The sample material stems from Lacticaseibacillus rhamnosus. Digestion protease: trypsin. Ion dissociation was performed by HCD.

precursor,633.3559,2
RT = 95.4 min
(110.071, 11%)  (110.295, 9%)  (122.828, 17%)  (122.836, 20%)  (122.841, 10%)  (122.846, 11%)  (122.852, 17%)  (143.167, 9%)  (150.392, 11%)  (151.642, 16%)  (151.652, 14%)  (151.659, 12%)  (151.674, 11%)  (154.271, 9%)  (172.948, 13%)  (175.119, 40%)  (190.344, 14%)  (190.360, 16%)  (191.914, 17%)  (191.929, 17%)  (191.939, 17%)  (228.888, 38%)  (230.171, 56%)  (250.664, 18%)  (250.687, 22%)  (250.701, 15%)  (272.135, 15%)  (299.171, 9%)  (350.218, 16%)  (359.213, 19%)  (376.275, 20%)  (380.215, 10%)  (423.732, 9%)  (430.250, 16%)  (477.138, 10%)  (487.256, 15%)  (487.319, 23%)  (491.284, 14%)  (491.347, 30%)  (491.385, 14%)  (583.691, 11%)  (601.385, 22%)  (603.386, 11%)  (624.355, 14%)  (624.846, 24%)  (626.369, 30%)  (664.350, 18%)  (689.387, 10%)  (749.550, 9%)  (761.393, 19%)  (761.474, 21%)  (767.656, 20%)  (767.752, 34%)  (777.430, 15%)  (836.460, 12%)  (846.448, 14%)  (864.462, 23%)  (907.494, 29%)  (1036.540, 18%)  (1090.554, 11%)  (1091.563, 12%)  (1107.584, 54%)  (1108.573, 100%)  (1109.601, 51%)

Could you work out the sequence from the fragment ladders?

The uncharged mass of the precursor at m/z 633.3559 (2+) is 1264.697 Da.

y ions, from the C-terminus, starting at water plus a proton (19.018):
y1 175.119: +156.101 = R
y? 689.387: +514.268 = residues not identified by this step
y? 836.460: +147.073 = F
y? 907.494: +71.034 = A
Taking the last y ion from MH+ leaves 358.21 = E with the terminal +229.16

The b series is read from the N-terminus and starts from a proton (1.007):
b1 359.213: +358.206 = E with the terminal +229.16
b2 430.250: +71.037 = A
b4 664.350: +234.100 = maybe A + Y, or F + S, or H + P; order not shown
b5 777.430: +113.080 = L/I
b6 864.462: +87.032 = S
Spacing between the final b ion and MH+ minus water: 383.23 = residues not identified by this step

Given the precursor mass, the b ion at 664.350 and the y ion at 689.387 break bonds that are 87.03 apart: S
Given the precursor mass, the b ion at 864.462 and the y ion at 175.119 break bonds that are 227.13 apart: maybe A + R, or L/I + N, or Q + V; order not shown

Partial sequence: (tmt)-EAFSLS[227.13]R. Each L may be isoleucine.

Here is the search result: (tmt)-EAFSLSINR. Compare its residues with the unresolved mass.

IN weighs 227.127, for the gap of 227.13.
Calculated mass 1264.698 Da; observed 1264.697 Da.

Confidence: 0.99
Peak identities: y1 175.119 | tag ion 230.171 | y2-NH3 272.135 | b1 359.213 | b2 430.250 | precursor-H2O^2+ 624.355 | precursor-NH3^2+ 624.846 | b4 664.350 | y6 689.387 | b5 777.430 | y7 836.460 | b6-H2O 846.448 | b6 864.462 | y8 907.494